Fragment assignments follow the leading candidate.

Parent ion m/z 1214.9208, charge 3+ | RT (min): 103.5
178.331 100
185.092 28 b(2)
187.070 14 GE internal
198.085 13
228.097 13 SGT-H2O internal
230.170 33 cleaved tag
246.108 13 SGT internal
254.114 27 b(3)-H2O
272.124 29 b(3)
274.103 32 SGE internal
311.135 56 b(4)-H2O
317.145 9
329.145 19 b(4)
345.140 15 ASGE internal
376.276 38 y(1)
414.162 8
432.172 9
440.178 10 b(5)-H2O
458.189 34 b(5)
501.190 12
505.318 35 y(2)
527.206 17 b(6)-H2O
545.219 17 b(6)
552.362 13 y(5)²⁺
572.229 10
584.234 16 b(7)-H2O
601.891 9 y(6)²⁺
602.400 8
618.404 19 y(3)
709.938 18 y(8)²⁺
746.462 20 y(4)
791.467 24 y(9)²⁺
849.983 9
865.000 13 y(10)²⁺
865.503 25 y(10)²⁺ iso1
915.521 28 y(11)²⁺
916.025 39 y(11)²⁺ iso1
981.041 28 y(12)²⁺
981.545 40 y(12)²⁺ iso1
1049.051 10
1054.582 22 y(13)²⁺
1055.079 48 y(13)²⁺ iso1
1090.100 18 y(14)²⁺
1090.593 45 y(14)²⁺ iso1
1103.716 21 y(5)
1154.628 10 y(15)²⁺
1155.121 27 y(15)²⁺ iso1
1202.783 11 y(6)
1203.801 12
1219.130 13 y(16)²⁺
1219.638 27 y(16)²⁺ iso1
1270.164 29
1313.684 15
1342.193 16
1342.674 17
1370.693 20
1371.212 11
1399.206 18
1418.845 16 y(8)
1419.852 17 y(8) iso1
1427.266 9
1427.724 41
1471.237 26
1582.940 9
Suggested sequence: (+42.01)-AASGESGTSGGGGSTEEAFMTFYSEVK(+229.16)QIEK(+229.16) 99%
Mods: acetylation on the N-terminus, a TMT 6/10/11-plex tag on K27 and a TMT 6/10/11-plex tag on K31 | Formula: C151[13C]8H246N36[15N]2O57S | Theoretical neutral mass: 3641.7449 Da | Precursor error: -1.2 ppm | Share of listed intensity explained: 71% | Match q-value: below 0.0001 | From protein: DnaJ homolog subfamily C member 8 (DNAJC8, O75937) | Position in protein: 2-32 | Taxon: Homo sapiens | Order not fixed by the main ion series: A1-A2, G7-T15, S24-E25

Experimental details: In terms of species, the sample is from Homo sapiens. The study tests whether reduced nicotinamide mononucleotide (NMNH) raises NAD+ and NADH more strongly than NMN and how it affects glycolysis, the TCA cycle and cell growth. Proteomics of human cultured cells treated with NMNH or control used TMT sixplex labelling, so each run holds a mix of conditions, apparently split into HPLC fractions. Sample conditions: material: cultured cells. The protein sample was treated with trypsin for digestion. MS2 spectra: HCD, acquired on Orbitrap Fusion Lumos.